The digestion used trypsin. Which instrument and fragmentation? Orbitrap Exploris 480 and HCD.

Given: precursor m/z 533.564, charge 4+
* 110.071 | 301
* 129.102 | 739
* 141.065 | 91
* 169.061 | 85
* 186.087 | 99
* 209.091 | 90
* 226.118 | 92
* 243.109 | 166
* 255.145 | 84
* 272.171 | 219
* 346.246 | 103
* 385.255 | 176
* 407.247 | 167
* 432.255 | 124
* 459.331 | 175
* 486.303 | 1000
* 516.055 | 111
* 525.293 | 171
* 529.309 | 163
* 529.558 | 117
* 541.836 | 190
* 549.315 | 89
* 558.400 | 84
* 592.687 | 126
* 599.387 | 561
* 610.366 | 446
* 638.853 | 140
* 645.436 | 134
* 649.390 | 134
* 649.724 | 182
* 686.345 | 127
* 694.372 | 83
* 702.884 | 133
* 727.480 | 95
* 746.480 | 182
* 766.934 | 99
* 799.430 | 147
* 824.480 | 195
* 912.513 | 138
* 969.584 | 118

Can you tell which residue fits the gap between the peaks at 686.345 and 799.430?
The residue matching the gap of 113.085 is leucine or isoleucine (L/I), residue mass 113.084.

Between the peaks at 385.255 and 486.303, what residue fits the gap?
gap=101.048; residue=threonine (T); residue mass=101.048

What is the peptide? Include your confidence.
#1 ANGLKSDLIHINQKLTIPR, probability 99%

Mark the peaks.
imm(H): 110.071
b2-NH3+: 169.061
b2+: 186.087
b3+: 243.109
y2-NH3+: 255.145
y2+: 272.171
y3+: 385.255
y10+++: 407.247
y4+: 486.303
b10++: 525.293
p-NH3++++: 529.309
p-NH3++++ 13C: 529.558
y9++: 541.836
b15+++: 549.315
y15+++: 592.687
y5+: 599.387
y10++: 610.366
b12++: 638.853
y17+++: 649.390
y17+++ 13C: 649.724
b7+: 686.345
b13-NH3++: 694.372
b13++: 702.884
y6+: 727.480
b14++: 766.934
b8+: 799.430
y14++: 824.480
b9+: 912.513
y8+: 969.584

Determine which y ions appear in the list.
y2, y3, y4, y5, y6, y8, y9, y10, y14, y15 and y17.

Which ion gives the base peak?
The annotation at m/z 486.303 is y4+, which stands for the last 4 residues (TIPR), charge 1+.

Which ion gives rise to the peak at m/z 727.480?
The peak at m/z 727.480 is assigned to y6+, which represents the last 6 residues (KLTIPR), charge 1+.